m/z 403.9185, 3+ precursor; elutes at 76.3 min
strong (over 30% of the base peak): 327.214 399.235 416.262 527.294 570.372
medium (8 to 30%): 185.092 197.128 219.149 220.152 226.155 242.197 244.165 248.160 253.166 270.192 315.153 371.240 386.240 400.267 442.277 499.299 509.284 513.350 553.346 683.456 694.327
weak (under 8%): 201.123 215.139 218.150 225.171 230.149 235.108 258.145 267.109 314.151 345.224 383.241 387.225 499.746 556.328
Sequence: RLEQIGLRPK
Estimated confidence: secure, 99%
Lower-ranked matches: -
Modifications: none | Intensity explained: 63% | Backbone bonds with an ion: 7 of 9 | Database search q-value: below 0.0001 | Taxon: Chlorobaculum tepidum
Matched peaks: {"y2-18": 226.155, "a2": 242.197, "y2": 244.165, "b2-17": 253.166, "b2": 270.192, "internal GLR": 327.214, "a3": 371.240, "y3-17": 383.241, "b3": 399.235, "y3": 400.267, "a4": 499.299, "b4-18": 509.284, "y4": 513.350, "b4": 527.294, "y5-17": 553.346, "y5": 570.372, "y6": 683.456}

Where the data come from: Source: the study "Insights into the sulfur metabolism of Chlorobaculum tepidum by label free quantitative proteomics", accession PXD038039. Organism of origin: Chlorobaculum tepidum TLS. Digestion: trypsin. The fragmentation method was HCD.